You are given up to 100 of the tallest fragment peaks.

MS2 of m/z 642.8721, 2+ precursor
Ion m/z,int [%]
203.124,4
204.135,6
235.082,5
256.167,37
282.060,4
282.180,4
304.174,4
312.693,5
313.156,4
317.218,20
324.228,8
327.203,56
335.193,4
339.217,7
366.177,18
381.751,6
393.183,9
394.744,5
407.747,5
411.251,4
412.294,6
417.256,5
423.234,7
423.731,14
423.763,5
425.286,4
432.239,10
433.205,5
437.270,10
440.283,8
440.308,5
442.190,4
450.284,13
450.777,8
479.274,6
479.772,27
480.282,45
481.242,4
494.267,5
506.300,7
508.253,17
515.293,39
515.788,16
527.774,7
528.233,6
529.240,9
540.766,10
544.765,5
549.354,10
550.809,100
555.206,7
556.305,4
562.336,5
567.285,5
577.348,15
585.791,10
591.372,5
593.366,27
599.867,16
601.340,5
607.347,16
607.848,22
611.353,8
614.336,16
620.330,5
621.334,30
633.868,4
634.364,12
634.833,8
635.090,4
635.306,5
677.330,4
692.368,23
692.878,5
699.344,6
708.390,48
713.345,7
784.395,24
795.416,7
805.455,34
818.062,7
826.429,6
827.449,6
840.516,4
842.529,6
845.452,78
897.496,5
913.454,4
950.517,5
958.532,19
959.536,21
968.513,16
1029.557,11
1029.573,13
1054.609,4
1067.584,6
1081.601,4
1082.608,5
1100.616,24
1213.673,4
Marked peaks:
m/z 204.14: y2
m/z 317.22: y3
m/z 480.28: y4
m/z 593.37: y5
m/z 708.39: y6
m/z 845.45: y7
m/z 423.23: y7^2
m/z 958.53: y8
m/z 479.77: y8^2
m/z 1029.57: y9
m/z 515.29: y9^2
m/z 1100.62: y10
m/z 550.81: y10^2
m/z 1213.67: y11
m/z 607.35: y11^2
m/z 256.17: b3
m/z 327.20: b4
m/z 440.28: b5
m/z 577.35: b6
m/z 692.37: b7
m/z 805.46: b8
m/z 968.51: b9
m/z 1081.60: b10
m/z 827.45: y7-H2O
m/z 1082.61: y10-H2O
m/z 950.52: b9-H2O
m/z 412.29: a5
m/z 549.35: a6
m/z 633.87: precursor-H2O^2
m/z 634.36: precursor-NH3^2
m/z 366.18: internal IHD
m/z 529.24: internal HDIY
m/z 607.85: y11^2 M+1
m/z 959.54: y8 M+1
Possible peptides:
1. AIAAIHDIYLGK, very high
Intensity explained: 62% | Bonds covered: 10 of 11 | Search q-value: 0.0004 | Stretches of unproven order: G11-K12

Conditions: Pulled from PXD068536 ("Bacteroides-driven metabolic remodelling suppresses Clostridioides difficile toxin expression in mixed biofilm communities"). The sample is from Phocaeicola dorei CL02T00C15. The study asks how Bacteroides species change Clostridioides difficile toxin expression in mixed biofilms. Proteomics compares Phocaeicola (Bacteroides) dorei biofilms grown alone with biofilms co-cultured with C. difficile, three biological replicates each. Protease for the digest: trypsin. Acquisition instrument: timsTOF Pro.